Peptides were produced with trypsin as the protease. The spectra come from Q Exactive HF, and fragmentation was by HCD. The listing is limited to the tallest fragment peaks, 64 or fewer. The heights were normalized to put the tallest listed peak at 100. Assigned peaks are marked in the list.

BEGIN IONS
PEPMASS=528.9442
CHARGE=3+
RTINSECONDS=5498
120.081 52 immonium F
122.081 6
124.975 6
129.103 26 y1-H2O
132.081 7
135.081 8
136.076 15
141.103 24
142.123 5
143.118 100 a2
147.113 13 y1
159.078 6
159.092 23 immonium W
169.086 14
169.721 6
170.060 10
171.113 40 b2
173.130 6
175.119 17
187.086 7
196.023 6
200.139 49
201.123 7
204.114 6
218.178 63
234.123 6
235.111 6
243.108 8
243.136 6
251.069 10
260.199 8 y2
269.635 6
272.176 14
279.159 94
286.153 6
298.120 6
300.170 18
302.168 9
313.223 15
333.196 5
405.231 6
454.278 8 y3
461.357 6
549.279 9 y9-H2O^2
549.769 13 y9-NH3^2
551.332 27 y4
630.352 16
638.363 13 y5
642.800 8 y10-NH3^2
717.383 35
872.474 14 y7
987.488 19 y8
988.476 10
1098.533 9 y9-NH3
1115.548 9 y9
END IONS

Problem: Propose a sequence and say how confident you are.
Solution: AVLWQDSFSPH[Carbamidomethyl]LK
Confidence in the match: 90%
Could also be: none in contention

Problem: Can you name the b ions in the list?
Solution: b2.

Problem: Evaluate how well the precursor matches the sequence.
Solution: Compared with the calculated m/z (528.9438), the error amounts to +0.7 ppm.

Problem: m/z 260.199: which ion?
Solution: Ion: y2. m/z: 260.199. Corresponds to the last 2 residues (LK), charge 1+.

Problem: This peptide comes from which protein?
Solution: Pumilio homolog 1 (PUM1, Q14671), residues 11 to 23.